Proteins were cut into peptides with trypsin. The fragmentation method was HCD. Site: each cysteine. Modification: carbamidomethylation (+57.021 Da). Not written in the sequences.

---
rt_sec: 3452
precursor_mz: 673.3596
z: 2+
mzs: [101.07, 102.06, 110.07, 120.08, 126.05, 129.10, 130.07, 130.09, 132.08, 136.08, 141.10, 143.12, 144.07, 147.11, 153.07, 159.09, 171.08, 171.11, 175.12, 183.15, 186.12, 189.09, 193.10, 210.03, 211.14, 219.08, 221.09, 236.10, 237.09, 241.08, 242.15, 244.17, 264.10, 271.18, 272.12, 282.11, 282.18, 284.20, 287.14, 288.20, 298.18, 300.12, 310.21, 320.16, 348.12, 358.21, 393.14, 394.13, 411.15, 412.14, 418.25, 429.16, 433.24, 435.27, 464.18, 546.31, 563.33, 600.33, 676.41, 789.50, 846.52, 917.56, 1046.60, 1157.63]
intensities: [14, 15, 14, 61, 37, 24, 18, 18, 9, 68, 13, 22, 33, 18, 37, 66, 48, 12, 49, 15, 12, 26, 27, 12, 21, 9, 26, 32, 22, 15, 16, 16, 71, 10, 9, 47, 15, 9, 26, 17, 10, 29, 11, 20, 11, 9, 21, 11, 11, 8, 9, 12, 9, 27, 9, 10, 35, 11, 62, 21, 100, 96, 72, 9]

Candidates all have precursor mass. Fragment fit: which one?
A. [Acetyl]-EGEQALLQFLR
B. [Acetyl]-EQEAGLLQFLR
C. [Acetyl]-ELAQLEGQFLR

[Acetyl]-EQEAGLLQFLR, choice B. b and y ions matched in the spectrum: 6 for A, 11 for B and 4 for C.

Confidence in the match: 99%
Assignments: {"y1": 175.12, "y2": 288.20, "y3": 435.27, "y4": 563.33, "y5": 676.41, "y6": 789.50, "y7": 846.52, "y8": 917.56, "y9": 1046.60, "b2": 300.12, "b3": 429.16, "y2-NH3": 271.18, "y3-NH3": 418.25, "y4-NH3": 546.31, "y10-NH3": 1157.63, "b2-H2O": 282.11, "b3-H2O": 411.15, "b3-NH3": 412.14, "a1": 144.07, "a2": 272.12, "int. GL-CO": 143.12, "int. GL": 171.11, "int. LQ": 242.15, "int. GLL": 284.20, "Imm-Q": 101.07, "Imm-E": 102.06, "Imm-F": 120.08}